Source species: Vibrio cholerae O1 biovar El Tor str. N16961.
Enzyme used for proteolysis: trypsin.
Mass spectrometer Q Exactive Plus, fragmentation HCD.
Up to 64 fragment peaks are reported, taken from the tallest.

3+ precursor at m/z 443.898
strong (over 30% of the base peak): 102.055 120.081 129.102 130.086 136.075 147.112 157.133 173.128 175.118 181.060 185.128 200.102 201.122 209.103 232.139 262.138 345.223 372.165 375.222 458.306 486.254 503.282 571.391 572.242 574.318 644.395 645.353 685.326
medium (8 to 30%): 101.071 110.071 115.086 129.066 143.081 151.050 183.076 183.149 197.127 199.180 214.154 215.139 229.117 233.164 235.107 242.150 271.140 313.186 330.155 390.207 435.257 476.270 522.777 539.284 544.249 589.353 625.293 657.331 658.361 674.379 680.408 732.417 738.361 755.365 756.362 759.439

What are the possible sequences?
AHYAELAAQIDK
Confidence: 99%

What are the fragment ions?
b5+ 572.242, y5+ 574.318, y1-H2O+ 129.102, y6+ 645.353, y1+ 147.112, b2+ 209.103, b6+ 685.326, y3+ 375.222, b3+ 372.165, y2+ 262.138, y4+ 503.282, y4-NH3+ 486.254, y1-NH3+ 130.086, imm(E) 102.055, imm(Y) 136.075, b7+ 756.362, imm(H) 110.071, imm(Q) 101.071, int AAQ 271.140, a6+ 657.331, a5+ 544.249, b7-H2O+ 738.361, int AQI 313.186

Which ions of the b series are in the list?
b2, b3, b5, b6 and b7.